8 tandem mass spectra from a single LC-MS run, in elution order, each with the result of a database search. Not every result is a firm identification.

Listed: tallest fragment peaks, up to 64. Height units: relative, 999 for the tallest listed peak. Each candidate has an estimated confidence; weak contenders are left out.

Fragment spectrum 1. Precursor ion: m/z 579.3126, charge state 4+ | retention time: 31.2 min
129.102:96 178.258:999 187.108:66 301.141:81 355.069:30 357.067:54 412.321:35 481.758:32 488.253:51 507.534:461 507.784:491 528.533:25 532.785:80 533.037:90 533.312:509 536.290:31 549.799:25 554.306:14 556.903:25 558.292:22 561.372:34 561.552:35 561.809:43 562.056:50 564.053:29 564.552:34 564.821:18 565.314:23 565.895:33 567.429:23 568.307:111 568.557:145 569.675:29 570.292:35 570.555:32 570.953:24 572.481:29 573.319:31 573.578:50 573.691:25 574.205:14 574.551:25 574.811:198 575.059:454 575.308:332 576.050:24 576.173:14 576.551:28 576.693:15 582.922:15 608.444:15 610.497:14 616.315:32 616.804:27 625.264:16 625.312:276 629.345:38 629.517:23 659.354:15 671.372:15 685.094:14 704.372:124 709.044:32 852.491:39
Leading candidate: TADHRFLRHDGRLVARPEPA
P(correct): 60%
Assigned peaks: 187.108: y2+, 488.253: b12+++, 507.534: y17++++, 507.784: y17++++ iso1, 533.312: y10++, 536.290: y18++++, 574.811: precursor-H2O++++, 575.059: precursor-NH3++++, 575.308: precursor-NH3++++ iso1, 616.804: b10-NH3++, 625.312: b10++, 659.354: y12++, 852.491: y8+

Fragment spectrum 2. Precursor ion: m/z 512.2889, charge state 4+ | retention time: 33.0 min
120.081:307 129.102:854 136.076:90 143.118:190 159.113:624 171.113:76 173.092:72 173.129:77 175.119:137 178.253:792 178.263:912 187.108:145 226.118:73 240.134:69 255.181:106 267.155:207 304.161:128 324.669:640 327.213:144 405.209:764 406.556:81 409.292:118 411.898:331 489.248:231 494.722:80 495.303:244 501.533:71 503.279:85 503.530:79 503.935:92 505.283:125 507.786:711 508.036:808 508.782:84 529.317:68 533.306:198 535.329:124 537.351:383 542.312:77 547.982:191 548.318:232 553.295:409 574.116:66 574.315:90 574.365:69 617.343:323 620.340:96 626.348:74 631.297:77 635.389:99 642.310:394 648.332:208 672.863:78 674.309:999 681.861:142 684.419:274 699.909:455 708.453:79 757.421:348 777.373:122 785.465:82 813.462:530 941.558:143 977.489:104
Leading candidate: GLRPLFEKKSLEDKTER
P(correct): 99%
Explained intensity: 58%
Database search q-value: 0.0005
Assigned peaks: 120.081: immonium F, 143.118: a2+, 171.113: b2+, 175.119: y1+, 267.155: y4++, 304.161: y2+, 324.669: y5++, 327.213: b3+, 405.209: y3+, 411.898: y10+++, 489.248: y8++, 503.935: y12+++, 505.283: b13+++, 507.786: precursor-H2O++++, 508.036: precursor-NH3++++, 533.306: y4+, 535.329: b9++, 537.351: b5+, 547.982: b14+++, 548.318: b14+++ iso1, 553.295: y9++, 617.343: y10++, 635.389: b11++, 648.332: y5+, 672.863: y11-H2O++, 681.861: y11++, 684.419: b6+, 699.909: b12++, 757.421: b13++, 777.373: y6+, 785.465: a7+, 813.462: b7+, 941.558: b8+, 977.489: y8+

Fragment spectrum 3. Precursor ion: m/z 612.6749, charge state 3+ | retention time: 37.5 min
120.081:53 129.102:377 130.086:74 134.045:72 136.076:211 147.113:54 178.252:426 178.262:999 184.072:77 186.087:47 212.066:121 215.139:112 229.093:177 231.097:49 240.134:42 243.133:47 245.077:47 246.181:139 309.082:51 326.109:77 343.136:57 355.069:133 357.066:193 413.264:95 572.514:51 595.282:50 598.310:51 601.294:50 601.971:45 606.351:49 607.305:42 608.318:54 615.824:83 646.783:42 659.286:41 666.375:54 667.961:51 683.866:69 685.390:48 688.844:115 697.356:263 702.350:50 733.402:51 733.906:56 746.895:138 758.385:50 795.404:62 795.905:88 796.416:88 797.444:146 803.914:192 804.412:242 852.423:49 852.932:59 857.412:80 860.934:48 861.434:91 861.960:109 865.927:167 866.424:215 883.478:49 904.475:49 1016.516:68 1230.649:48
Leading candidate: IEKVVYTVKQSAEDVK
P(correct): 90%
Explained intensity: 21%
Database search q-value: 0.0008
Assigned peaks: 129.102: y1-H2O+, 130.086: y1-NH3+, 136.076: immonium Y, 147.113: y1+, 215.139: a2+, 243.133: b2+, 246.181: y2+, 683.866: y12++, 733.402: y13++, 733.906: y13++ iso1, 797.444: y14++, 861.960: y15++, 904.475: y8+

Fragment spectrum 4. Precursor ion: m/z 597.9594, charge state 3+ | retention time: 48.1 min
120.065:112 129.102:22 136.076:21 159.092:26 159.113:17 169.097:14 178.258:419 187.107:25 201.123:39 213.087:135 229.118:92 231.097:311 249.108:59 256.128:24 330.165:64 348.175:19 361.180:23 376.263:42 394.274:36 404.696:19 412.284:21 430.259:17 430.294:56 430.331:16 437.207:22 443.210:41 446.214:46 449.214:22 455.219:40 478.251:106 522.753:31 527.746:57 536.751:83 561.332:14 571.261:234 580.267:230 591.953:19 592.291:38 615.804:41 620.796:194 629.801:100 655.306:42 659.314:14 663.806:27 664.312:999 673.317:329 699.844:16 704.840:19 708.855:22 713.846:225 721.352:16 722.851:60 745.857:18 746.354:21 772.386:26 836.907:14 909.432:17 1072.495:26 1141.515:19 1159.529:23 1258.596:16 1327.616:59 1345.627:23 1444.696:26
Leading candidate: RSPHWGSTYSVSVVET
P(correct): 99%
Explained intensity: 77%
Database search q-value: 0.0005
Assigned peaks: 120.065: y1+, 136.076: immonium Y, 159.092: immonium W, 159.113: internal-SV-CO, 169.097: internal-SV-H2O, 187.107: internal-SV, 201.123: internal-VE-CO, 229.118: internal-VE, 231.097: y2-H2O+, 249.108: y2+, 330.165: y3-H2O+, 348.175: y3+, 361.180: b6++, 404.696: b7++, 446.214: b8-H2O++, 455.219: b8++, 478.251: b4+, 527.746: b9-H2O++, 536.751: b9++, 571.261: b10-H2O++, 580.267: b10++, 591.953: precursor-H2O+++, 592.291: precursor-H2O+++ iso1, 620.796: b11-H2O++, 629.801: b11++, 664.312: b12-H2O++, 673.317: b12++, 713.846: b13-H2O++, 721.352: b6+, 722.851: b13++, 772.386: b14++, 836.907: b15++, 909.432: b8+, 1072.495: b9+, 1141.515: b10-H2O+, 1159.529: b10+, 1258.596: b11+, 1327.616: b12-H2O+, 1345.627: b12+, 1444.696: b13+

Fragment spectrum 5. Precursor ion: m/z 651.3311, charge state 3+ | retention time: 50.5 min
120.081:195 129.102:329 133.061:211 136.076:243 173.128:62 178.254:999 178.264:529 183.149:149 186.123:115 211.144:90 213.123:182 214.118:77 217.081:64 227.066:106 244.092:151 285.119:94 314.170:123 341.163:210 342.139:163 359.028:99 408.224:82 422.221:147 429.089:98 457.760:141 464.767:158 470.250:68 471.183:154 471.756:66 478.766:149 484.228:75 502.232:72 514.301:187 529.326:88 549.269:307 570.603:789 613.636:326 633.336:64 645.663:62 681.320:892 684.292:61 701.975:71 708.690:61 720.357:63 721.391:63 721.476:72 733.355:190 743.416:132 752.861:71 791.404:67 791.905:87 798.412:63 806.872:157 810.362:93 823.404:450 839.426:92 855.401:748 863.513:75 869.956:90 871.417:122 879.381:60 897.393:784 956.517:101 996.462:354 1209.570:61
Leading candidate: LPM[Oxidation]GSIKNVVSEPIEGHE
P(correct): 99%
Explained intensity: 34%
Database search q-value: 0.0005
Assigned peaks: 183.149: a2+, 211.144: b2+, 285.119: y2+, 341.163: y6++, 342.139: y3+, 470.250: b9-NH3++, 471.183: y4+, 478.766: b9++, 502.232: b5+, 613.636: y17+++, 681.320: y6+, 743.416: b7+, 810.362: y7+, 839.426: y16-CH4SO++, 871.417: y16++, 879.381: y8-H2O+, 897.393: y8+, 956.517: b9+, 996.462: y9+, 1209.570: y11+

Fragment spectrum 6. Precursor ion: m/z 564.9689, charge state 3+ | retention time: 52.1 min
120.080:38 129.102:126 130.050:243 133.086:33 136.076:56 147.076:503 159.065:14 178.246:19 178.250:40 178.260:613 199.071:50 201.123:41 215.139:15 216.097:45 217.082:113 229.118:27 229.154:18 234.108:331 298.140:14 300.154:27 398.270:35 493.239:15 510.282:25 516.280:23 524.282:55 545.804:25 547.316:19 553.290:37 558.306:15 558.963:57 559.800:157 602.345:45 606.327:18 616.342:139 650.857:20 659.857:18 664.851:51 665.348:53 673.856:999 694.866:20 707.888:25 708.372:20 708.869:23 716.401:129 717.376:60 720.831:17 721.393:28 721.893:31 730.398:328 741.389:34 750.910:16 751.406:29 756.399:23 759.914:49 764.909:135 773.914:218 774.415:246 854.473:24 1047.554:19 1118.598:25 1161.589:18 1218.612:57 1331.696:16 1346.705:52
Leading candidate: KGGSYLGREVALDLSQ
P(correct): 99%
Explained intensity: 69%
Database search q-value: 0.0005
Assigned peaks: 130.050: y1-NH3+, 136.076: immonium Y, 147.076: y1+, 201.123: internal-LS, 216.097: y2-H2O+, 217.082: y2-NH3+, 229.118: internal-EV, 234.108: y2+, 300.154: internal-EVA, 493.239: b5+, 524.282: b10++, 558.963: precursor-H2O+++, 559.800: b11++, 606.327: b6+, 616.342: b12++, 664.851: b13-H2O++, 665.348: b13-NH3++, 673.856: b13++, 721.393: b14-H2O++, 721.893: b14-H2O++ iso1, 730.398: b14++, 764.909: b15-H2O++, 773.914: b15++, 774.415: b15++ iso1, 1047.554: b10+, 1118.598: b11+, 1346.705: b13+

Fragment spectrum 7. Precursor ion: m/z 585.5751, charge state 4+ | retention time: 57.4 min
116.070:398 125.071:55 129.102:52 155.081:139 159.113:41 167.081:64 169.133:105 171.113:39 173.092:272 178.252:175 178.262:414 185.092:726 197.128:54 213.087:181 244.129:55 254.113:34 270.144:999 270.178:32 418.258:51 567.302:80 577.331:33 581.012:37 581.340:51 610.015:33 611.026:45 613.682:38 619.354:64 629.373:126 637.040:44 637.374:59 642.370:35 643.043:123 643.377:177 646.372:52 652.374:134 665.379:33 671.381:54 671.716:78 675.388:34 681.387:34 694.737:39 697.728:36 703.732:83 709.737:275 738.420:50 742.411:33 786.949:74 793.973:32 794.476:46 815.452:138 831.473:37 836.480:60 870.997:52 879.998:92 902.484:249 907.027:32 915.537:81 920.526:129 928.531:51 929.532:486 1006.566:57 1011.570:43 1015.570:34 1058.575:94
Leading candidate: DPPSSPVKGYRIVYKPVSVPGP
P(correct): 90%
Explained intensity: 43%
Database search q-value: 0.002
Assigned peaks: 116.070: y1+, 155.081: y2-H2O+, 169.133: internal-PV-CO, 173.092: y2+, 185.092: a2+, 197.128: internal-PV, 213.087: b2+, 270.144: y3+, 709.737: y20+++, 1006.566: y19-H2O++, 1015.570: y19++

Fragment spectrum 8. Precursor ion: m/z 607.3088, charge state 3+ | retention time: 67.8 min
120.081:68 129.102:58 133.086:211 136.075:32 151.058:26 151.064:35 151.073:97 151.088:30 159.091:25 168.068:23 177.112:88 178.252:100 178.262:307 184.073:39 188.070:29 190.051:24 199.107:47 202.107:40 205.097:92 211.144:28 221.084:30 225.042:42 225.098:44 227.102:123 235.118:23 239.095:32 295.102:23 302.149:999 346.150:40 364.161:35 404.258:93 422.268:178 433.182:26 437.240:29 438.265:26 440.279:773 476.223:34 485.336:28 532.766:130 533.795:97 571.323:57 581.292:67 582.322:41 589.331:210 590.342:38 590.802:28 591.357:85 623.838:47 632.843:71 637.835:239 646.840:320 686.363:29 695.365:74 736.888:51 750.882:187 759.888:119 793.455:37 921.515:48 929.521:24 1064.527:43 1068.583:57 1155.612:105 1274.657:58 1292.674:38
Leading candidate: EPHSFQSRLPLPEPW
P(correct): 90%
Explained intensity: 46%
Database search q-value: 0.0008
Assigned peaks: 120.081: immonium F, 159.091: immonium W, 199.107: a2+, 205.097: y1+, 211.144: internal-LP, 225.098: internal-HS, 227.102: b2+, 235.118: internal-PH, 302.149: y2+, 346.150: b3-H2O+, 364.161: b3+, 433.182: b4-H2O+, 437.240: internal-PLPE, 476.223: b8-H2O++, 532.766: b9-H2O++, 581.292: b10-H2O++, 637.835: b11-H2O++, 646.840: b11++, 686.363: b12-H2O++, 695.365: b12++, 750.882: b13-H2O++, 759.888: b13++, 1064.527: b9-H2O+, 1274.657: b11-H2O+, 1292.674: b11+

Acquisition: Source species: Homo sapiens. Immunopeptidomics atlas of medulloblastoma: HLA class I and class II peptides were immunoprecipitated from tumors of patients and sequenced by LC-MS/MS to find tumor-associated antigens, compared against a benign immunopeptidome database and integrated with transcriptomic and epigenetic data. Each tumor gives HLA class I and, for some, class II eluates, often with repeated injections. Recorded for this sample: material: brain tumor tissue; clinical group: medulloblastoma; extract: HLA class II immunoprecipitation (Tü39 and L243). Enzyme: none (no digestion step). MS instrument: Orbitrap Fusion Lumos | fragmentation: HCD.